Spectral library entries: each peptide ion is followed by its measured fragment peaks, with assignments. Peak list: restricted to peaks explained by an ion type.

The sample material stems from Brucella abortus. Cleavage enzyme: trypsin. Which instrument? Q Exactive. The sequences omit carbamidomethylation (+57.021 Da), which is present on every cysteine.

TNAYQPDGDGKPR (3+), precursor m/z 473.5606
136.076 548 imm(Y)
158.093 60 y1-NH3
175.119 150 y1
198.088 67 b2-H2O
199.072 81 b2-NH3
207.114 238 internal AY-CO
213.088 106 internal PD
216.099 454 b2
235.108 106 internal AY
270.109 95 b3-NH3
292.129 117 internal YQ
315.172 66 y6^2
372.686 70 y7^2
412.206 76 y8-H2O^2
421.213 360 y8^2
457.290 411 y4
476.237 355 y9-H2O^2
476.732 497 y9-NH3^2
629.337 396 y6
744.364 271 y7
823.404 61 y8-H2O
841.418 999 y8
Chance of being right: 99%

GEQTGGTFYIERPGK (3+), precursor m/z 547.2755
120.082 517 imm(F)
129.103 194 y1-H2O
136.076 550 imm(Y)
147.113 67 y1
159.077 723 a2
187.071 333 b2
198.087 85 internal TGG-H2O
216.098 115 internal TGG
301.187 229 y3
431.739 100 y7^2
457.289 220 y4
505.275 83 y8^2
586.332 838 y5
663.350 67 y12^2
699.415 928 y6
718.370 199 y13-H2O^2
862.481 999 y7
1009.547 332 y8
1224.649 87 y11
Chance of being right: 99%

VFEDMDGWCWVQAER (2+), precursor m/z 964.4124
120.081 616 imm(F)
175.119 276 y1
219.150 974 a2
304.161 91 y2
392.145 290 internal FED
486.238 62 y4-NH3
503.259 646 y4
602.324 325 y5
788.408 632 y6
948.437 999 y7
1134.518 322 y8
1191.544 916 y9
1306.569 743 y10
1437.587 322 y11
1552.656 353 y12
1553.634 358 b12
1681.667 280 y13
1682.667 320 y13 iso1
Chance of being right: 99%

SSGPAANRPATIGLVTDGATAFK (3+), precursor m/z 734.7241
155.082 115 internal GP
157.062 113 b2-H2O
294.182 180 y2
365.220 135 y3
466.266 148 y4
590.808 151 b13^2
594.328 356 y6
709.355 277 y7
810.401 999 y8
866.473 154 y17^2
902.001 185 y18^2
902.496 226 y18^2 iso1
909.469 546 b10
937.523 202 y19^2
986.033 165 y20^2
1010.514 174 b11
1014.544 143 y21^2
1022.549 107 y10
1079.572 464 y11
1180.612 239 b13
1293.690 130 b14
Chance of being right: 99%